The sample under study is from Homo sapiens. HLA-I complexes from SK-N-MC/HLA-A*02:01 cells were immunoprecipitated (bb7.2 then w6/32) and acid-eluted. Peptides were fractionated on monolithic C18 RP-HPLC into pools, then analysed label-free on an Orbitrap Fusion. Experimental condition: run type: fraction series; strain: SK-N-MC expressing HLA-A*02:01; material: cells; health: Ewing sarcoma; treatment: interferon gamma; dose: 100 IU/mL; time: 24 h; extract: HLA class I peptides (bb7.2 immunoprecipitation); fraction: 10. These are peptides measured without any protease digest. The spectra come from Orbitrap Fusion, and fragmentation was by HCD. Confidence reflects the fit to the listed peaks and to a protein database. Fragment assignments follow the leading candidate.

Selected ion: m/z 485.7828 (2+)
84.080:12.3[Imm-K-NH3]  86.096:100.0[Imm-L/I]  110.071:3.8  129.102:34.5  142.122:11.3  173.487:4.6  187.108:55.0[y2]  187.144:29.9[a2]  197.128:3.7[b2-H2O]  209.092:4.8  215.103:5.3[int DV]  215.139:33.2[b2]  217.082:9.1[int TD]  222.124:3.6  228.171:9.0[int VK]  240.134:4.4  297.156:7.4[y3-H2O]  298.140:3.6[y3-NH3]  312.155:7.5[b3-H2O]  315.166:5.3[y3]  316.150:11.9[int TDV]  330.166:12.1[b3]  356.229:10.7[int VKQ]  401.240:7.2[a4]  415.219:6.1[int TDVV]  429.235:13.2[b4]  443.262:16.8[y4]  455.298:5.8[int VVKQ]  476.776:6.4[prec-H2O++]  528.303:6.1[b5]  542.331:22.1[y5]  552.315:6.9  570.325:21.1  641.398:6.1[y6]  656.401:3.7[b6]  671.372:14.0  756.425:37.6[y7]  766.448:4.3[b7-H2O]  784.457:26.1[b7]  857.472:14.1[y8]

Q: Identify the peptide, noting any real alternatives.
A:
1) ITDVVKQPA - 99%